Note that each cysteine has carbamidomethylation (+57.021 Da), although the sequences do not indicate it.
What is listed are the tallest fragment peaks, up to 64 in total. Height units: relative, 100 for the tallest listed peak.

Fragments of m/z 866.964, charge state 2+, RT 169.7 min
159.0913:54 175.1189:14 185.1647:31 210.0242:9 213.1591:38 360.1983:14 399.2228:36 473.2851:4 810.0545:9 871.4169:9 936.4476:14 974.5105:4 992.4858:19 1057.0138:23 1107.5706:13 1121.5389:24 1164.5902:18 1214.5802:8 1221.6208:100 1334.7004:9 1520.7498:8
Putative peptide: LVADIGGGSTEFIIGQR
Assignment confidence: confident
Runners-up: none close
Molecular formula: C76H125N21O25
Theoretical neutral mass: 1731.9155 Da
Matched intensity: 62%
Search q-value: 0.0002
Fragment matches:
175.12,y1
185.16,a2
213.16,b2
360.20,y3
399.22,b4
473.29,y4
1107.57,y10
1164.59,y11
1221.62,y12
1334.70,y13
1520.75,y15

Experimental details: Sampled organism(s): Pseudomonas putida KT2440. Sample details: strain: PaW85 (KT2440 isogenic); material: whole cells; genotype: truA deletion; medium: M9 glucose + casamino acids; time: mid-log phase. Protease for the digest: trypsin. The data come from LTQ Orbitrap XL.